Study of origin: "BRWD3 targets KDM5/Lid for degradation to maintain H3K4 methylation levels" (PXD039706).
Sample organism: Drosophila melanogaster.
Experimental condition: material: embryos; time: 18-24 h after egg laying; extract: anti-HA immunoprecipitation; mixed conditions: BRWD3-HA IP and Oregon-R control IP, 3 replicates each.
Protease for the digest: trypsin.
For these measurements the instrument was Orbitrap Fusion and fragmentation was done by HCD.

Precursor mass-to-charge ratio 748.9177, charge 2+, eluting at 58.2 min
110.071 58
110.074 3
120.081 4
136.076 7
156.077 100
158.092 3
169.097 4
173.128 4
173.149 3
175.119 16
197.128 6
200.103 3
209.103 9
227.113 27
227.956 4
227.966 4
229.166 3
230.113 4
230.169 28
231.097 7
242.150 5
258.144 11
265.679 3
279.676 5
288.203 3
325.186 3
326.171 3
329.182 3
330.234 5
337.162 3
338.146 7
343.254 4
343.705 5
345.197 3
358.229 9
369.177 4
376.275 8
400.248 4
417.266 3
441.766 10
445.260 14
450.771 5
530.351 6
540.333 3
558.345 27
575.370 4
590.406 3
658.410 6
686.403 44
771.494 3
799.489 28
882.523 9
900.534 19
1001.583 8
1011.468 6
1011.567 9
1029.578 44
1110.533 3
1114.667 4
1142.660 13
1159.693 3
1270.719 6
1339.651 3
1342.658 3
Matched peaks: 156.077 y1 +H, 227.113 y2 +A, 358.229 b1 +[TMT6plex]-Q, 445.260 b2 +S, 558.345 b3 +L, 686.403 b4 +Q, 799.489 b5 +L, 900.534 b6 +T, 1029.578 b7 +E, 1142.660 b8 +L, 1270.719 b9 +Q, 209.103 y2-H2O, 337.162 y3-H2O, 338.146 y3-NH3, 540.333 b3-H2O, 882.523 b6-H2O, 1011.567 b7-H2O, 330.234 a1, 417.266 a2, 530.351 a3, 658.410 a4, 771.494 a5, 1001.583 a7, 1114.667 a8, 200.103 internal-QA, 231.097 internal-TE, 242.150 internal-LQ, 329.182 internal-SLQ, 110.071 Imm-H, 230.169 intact tag
ID: [TMT6plex]-QSLQLTELQAH
Confidence: 99%
Chemical formula: C62[13C]4H110N17[15N]O21
Calculated monoisotopic mass: 1495.8197 Da
Mass error: +0.7 ppm
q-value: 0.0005
Cleavage: one end was not made by the enzyme